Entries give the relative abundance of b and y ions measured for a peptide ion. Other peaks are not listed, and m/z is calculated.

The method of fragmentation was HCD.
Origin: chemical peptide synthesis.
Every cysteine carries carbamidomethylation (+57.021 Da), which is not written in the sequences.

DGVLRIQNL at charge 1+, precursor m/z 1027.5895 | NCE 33
246.14  11 y(2)
272.12  167 b(3)
374.20  31 y(3)
385.21  62 b(4)
487.29  20 y(4)
541.31  113 b(5)
643.39  25 y(5)
654.39  25 b(6)
756.47  17 y(6)
782.45  54 b(7)
896.49  57 b(8)
912.56  1000 y(8)

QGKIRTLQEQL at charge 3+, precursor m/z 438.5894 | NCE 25
132.10  472 y(1)
186.09  13 b(2)
260.16  35 y(2)
342.71  13 b(6)++
399.25  86 b(7)++
463.28  304 b(8)++
527.80  1000 b(9)++
591.83  557 b(10)++
797.50  25 b(7)
925.56  19 b(8)
1054.60  40 b(9)

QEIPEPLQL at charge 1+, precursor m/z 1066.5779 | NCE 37
132.10  52 y(1)
258.11  1000 b(2)
260.16  795 y(2)
371.19  387 b(3)
373.24  178 y(3)
468.25  99 b(4)
470.30  942 y(4)
599.34  47 y(5)
694.34  17 b(6)
696.39  104 y(6)
809.48  19 y(7)

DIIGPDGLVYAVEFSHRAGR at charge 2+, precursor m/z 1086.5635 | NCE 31
175.12  29 y(1)
229.12  31 b(2)
232.14  17 y(2)
303.18  27 y(3)
342.20  18 b(3)
646.83  13 y(11)++
668.33  18 b(7)
696.36  17 y(12)++
781.41  1000 b(8)
781.42  1000 y(14)++
830.44  68 y(7)
880.48  19 b(9)
887.46  65 y(16)++
915.97  141 y(17)++
972.51  73 y(18)++
1029.05  421 y(19)++
1292.65  21 y(11)

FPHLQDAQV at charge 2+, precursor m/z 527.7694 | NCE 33
118.09  698 y(1)
245.13  66 b(2)
246.14  154 y(2)
312.17  69 b(5)++
369.68  773 b(6)++
382.19  437 b(3)
405.20  172 b(7)++
405.71  54 y(7)++
469.23  18 b(8)++
495.27  293 b(4)
623.33  348 b(5)
738.36  889 b(6)
809.39  1000 b(7)
810.41  407 y(7)
937.45  406 b(8)

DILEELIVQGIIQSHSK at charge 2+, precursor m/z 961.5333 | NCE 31
229.12  400 b(2)
234.14  90 y(2)
342.20  245 b(3)
371.20  141 y(3)
458.24  250 y(4)
471.24  310 b(4)
586.29  222 y(5)
600.29  624 b(5)
699.38  265 y(6)
713.37  727 b(6)
812.46  229 y(7)
826.46  368 b(7)
869.48  904 y(8)
925.52  176 b(8)
997.54  550 y(9)
1096.61  1000 y(10)
1209.69  438 y(11)
1322.78  144 y(12)

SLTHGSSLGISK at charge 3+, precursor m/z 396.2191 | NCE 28
147.11  591 y(1)
201.12  589 b(2)
234.14  653 y(2)
404.25  941 y(4)
443.24  355 y(9)++
493.77  1000 y(10)++
550.31  177 y(11)++
583.28  142 b(6)
670.32  260 b(7)
748.42  523 y(8)

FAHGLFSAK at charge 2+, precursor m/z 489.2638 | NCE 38
147.11  1000 y(1)
218.15  262 y(2)
219.11  128 b(2)
305.18  113 y(3)
356.17  95 b(3)
380.21  388 y(7)++
415.73  86 y(8)++
452.25  173 y(4)
526.28  124 b(5)
622.36  328 y(6)

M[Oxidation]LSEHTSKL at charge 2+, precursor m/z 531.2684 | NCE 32
132.10  131 y(1)
260.20  218 y(2)
261.13  331 b(2)
293.17  29 y(5)++
347.23  118 y(3)
348.16  80 b(3)
358.16  16 b(6)++
401.21  102 y(7)++
448.28  182 y(4)
457.75  33 y(8)++
465.72  100 b(8)++
477.20  34 b(4)
585.34  265 y(5)
614.26  91 b(5)
714.38  141 y(6)
715.31  68 b(6)
801.41  1000 y(7)
914.49  206 y(8)
930.43  68 b(8)

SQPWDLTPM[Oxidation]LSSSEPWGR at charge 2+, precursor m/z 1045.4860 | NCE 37
175.12  179 y(1)
216.10  475 b(2)
232.14  114 y(2)
313.15  49 b(3)
418.22  39 y(3)
515.27  1000 y(4)
631.80  54 y(11)++
644.32  68 y(5)
682.32  32 y(12)++
731.35  142 y(6)
818.38  257 y(7)
828.39  33 b(7)
905.41  357 y(8)
1018.50  220 y(9)
1165.53  30 y(10)
1262.58  452 y(11)
1363.63  128 y(12)
1476.72  61 y(13)
1591.74  61 y(14)

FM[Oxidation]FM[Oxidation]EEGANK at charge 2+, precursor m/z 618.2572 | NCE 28
147.11  77 y(1)
261.16  121 y(2)
295.11  431 b(2)
332.19  40 y(3)
389.21  183 y(4)
397.67  5 y(7)++
442.18  92 b(3)
471.21  96 y(8)++
518.26  109 y(5)
544.72  190 y(9)++
589.21  39 b(4)
647.30  179 y(6)
718.26  26 b(5)
794.33  196 y(7)
847.30  26 b(6)
904.32  10 b(7)
941.40  1000 y(8)
975.36  20 b(8)
1088.44  51 y(9)

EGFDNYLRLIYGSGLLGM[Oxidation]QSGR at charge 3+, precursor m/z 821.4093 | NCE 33
175.12  74 y(1)
187.07  114 b(2)
232.14  84 y(2)
297.64  41 y(5)++
319.17  132 y(3)
334.14  24 b(3)
382.69  125 y(7)++
439.23  39 y(8)++
447.23  136 y(4)
449.17  35 b(4)
498.23  216 b(8)++
554.77  190 b(9)++
594.27  108 y(5)
611.32  33 b(10)++
621.30  35 y(12)++
651.29  1000 y(6)
692.85  29 b(11)++
721.36  21 b(12)++
726.27  23 b(6)
764.37  542 y(7)
793.39  55 b(14)++
812.44  61 y(15)++
868.98  103 y(16)++
877.46  89 y(8)
934.48  176 y(9)
950.51  65 y(17)++
995.46  103 b(8)
1007.53  87 y(18)++
1021.51  91 y(10)
1065.04  88 y(19)++
1078.53  238 y(11)
1108.54  206 b(9)
1138.58  25 y(20)++
1221.63  256 b(10)
1241.59  228 y(12)
1384.69  74 b(11)
1441.71  30 b(12)
1585.76  81 b(14)
1698.85  32 b(15)

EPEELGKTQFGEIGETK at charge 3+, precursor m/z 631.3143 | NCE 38
147.11  346 y(1)
227.10  141 b(2)
248.16  987 y(2)
356.15  61 b(3)
377.20  127 y(3)
434.22  1000 y(4)
547.31  647 y(5)
619.32  45 y(11)++
647.84  207 y(12)++
676.35  200 y(6)
704.38  42 y(13)++
733.37  808 y(7)
880.44  725 y(8)
1008.50  151 y(9)
1109.55  408 y(10)